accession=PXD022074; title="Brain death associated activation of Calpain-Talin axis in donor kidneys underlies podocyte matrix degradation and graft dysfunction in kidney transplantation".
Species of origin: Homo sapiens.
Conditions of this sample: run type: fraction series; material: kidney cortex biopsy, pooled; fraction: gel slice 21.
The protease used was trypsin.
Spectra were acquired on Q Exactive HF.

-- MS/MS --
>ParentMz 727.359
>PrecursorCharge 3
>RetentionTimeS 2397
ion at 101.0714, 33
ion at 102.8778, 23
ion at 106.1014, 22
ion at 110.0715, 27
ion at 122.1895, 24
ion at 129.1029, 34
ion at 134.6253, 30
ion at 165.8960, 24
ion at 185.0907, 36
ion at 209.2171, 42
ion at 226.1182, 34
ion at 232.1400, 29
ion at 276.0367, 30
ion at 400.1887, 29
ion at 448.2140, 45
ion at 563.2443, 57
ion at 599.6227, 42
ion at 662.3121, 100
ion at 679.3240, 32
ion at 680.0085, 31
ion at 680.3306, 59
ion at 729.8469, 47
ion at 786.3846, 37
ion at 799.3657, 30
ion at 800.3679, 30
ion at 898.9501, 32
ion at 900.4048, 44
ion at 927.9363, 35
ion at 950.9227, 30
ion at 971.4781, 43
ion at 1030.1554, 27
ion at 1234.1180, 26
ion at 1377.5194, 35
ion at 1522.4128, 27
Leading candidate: AAPSGPQLTSEQLTHVDSEGR
ID confidence: confident
Cleavages seen: 10 of 20
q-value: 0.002
Measured neutral mass: 2179.055 Da
Peak labels: 101.0714 -> immonium Q | 110.0715 -> immonium H | 185.0907 -> int. PS | 226.1182 -> int. PQ | 232.1400 -> y2 | 400.1887 -> y7++ | 448.2140 -> y4 | 563.2443 -> y5 | 662.3121 -> y6 | 679.3240 -> y12++ | 729.8469 -> y13++ | 786.3846 -> y14++ | 799.3657 -> y7 | 800.3679 -> y7 13C | 898.9501 -> y16++ | 900.4048 -> y8